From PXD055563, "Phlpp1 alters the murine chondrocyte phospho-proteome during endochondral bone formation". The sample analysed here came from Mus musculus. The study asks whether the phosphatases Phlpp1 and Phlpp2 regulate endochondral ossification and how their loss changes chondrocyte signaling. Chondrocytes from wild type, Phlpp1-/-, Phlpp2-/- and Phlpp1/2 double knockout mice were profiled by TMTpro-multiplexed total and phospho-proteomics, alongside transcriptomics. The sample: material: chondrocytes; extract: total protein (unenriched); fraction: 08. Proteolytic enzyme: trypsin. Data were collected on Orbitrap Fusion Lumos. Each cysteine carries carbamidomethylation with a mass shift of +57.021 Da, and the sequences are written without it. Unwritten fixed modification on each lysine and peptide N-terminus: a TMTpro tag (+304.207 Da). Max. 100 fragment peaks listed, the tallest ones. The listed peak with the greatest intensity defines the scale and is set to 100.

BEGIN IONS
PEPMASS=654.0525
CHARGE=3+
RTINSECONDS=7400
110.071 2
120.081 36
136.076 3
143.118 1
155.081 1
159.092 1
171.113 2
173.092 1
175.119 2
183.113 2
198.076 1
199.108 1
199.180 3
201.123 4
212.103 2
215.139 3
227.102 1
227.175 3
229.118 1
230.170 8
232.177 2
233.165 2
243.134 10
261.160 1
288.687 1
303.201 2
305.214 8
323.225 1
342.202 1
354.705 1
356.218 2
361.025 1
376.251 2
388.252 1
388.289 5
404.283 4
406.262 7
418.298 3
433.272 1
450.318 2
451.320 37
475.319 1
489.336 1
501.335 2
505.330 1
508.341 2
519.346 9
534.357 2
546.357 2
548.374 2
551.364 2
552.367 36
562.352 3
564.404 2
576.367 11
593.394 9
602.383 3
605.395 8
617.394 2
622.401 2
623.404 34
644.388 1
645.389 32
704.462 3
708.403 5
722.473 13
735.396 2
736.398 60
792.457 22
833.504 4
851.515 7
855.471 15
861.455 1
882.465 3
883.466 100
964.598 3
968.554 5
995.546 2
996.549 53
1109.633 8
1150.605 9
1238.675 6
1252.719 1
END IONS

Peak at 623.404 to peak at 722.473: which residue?
The match is valine (V): gap 99.069, residue mass 99.068.

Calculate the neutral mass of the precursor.
Subtract 1.00728 from the m/z and multiply the result by 3: 1959.136 Da.

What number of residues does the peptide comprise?
Peptide length = 12 residues.

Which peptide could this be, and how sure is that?
TIGCFLLEVATK (99%)

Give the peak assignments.
451.320 -> y1, 552.367 -> y2, 623.404 -> y3, 722.473 -> y4, 851.515 -> y5, 964.598 -> y6, 406.262 -> b1, 519.346 -> b2, 576.367 -> b3, 736.398 -> b4, 883.466 -> b5, 996.549 -> b6, 1109.633 -> b7, 1238.675 -> b8, 534.357 -> y2-18, 605.395 -> y3-18, 303.201 -> y3-18^2, 704.462 -> y4-18, 833.504 -> y5-18, 501.335 -> b2-18, 548.374 -> a3, 708.403 -> a4, 855.471 -> a5, 968.554 -> a6, 143.118 -> IG-28 internal, 155.081 -> AT-18 internal, 171.113 -> IG internal, 173.092 -> AT internal, 199.180 -> LL-28 internal, 201.123 -> EV-28 internal, 215.139 -> LE-28 internal, 227.175 -> LL internal, 229.118 -> EV internal, 233.165 -> FL-28 internal, 243.134 -> LE internal, 261.160 -> FL internal, 342.202 -> LEV internal, 356.218 -> LLE internal, 120.081 -> F immonium, 305.214 -> cleaved tag

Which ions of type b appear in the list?
b1, b2, b3, b4, b5, b6, b7 and b8.

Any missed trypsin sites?
Missed sites: 0.

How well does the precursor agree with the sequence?
Expected m/z 654.0526; deviation -0.2 ppm.